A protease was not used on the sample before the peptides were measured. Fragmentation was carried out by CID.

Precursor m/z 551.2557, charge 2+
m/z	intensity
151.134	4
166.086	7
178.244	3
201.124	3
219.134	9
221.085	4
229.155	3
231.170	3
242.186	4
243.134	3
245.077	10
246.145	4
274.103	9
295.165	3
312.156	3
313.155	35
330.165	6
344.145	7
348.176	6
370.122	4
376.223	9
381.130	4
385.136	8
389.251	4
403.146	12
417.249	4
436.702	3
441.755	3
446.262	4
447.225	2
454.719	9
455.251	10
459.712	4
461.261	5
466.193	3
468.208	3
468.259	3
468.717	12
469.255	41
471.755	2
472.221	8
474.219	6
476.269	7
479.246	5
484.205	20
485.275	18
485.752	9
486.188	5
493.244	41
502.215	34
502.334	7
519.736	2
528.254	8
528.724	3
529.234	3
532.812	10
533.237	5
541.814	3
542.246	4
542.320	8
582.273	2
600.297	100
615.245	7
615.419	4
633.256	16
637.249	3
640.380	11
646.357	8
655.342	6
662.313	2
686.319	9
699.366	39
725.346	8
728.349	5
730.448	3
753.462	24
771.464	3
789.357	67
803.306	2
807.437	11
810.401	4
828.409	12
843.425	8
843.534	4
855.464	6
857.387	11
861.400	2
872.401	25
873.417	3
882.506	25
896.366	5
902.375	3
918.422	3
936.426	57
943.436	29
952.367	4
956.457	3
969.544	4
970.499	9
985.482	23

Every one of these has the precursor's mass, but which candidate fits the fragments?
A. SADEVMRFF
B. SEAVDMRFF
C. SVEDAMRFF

Answer: A (SADEVMRFF). Matches (b and y ions) = 15 for A, 9 for B and 9 for C.

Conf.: confident, 99%
Assigned peaks: y1 (166.086), internal DE (245.077), b3 (274.103), y2 (313.155), internal DEV (344.145), b4-H2O (385.136), b4 (403.146), b8-H2O^2 (459.712), b8^2 (468.717), y3 (469.255), y7^2 (472.221), a5 (474.219), b5-H2O (484.205), b5 (502.215), precursor-H2O^2 (542.246), y4 (600.297), b6-H2O (615.245), b6 (633.256), y5 (699.366), b7 (789.357), y6-H2O (810.401), y6 (828.409), b8-H2O (918.422), b8 (936.426), y7 (943.436)